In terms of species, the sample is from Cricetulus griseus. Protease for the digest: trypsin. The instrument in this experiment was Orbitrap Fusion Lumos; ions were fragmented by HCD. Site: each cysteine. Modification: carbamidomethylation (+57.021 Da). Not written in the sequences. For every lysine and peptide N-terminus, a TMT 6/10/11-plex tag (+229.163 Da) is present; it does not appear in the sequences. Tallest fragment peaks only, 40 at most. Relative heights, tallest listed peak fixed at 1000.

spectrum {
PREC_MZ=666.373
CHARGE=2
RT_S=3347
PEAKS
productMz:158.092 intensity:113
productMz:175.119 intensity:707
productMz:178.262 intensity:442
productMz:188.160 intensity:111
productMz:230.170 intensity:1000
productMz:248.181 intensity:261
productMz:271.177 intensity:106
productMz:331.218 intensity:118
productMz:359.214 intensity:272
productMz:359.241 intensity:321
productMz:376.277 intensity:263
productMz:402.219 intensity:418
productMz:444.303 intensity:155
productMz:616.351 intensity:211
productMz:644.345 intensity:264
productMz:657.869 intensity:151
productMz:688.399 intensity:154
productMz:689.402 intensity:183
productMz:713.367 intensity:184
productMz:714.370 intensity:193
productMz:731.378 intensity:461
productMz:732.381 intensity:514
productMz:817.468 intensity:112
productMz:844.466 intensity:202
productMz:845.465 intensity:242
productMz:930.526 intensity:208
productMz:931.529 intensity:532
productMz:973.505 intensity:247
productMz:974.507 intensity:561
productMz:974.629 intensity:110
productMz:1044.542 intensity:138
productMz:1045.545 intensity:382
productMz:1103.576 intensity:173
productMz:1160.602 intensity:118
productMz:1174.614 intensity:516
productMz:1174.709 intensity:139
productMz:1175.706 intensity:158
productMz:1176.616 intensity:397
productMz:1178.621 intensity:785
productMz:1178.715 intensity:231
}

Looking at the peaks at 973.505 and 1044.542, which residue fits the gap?
A difference of 71.037 is observed; it matches alanine (A), residue mass 71.037.

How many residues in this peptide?
The peptide has 10 residues.

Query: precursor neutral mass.
Taking the proton mass 1.00728 off the m/z and then multiplying by 2 gives 1330.731 Da.

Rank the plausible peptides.
* GDLESIEAIR | 0.99

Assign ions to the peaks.
* 175.119 = y1
* 359.241 = y3
* 688.399 = y6
* 930.526 = y8
* 1045.545 = y9
* 402.219 = b2
* 644.345 = b4
* 731.378 = b5
* 844.466 = b6
* 973.505 = b7
* 1044.542 = b8
* 158.092 = y1-NH3
* 271.177 = y2-NH3
* 713.367 = b5-H2O
* 616.351 = a4
* 230.170 = cleaved tag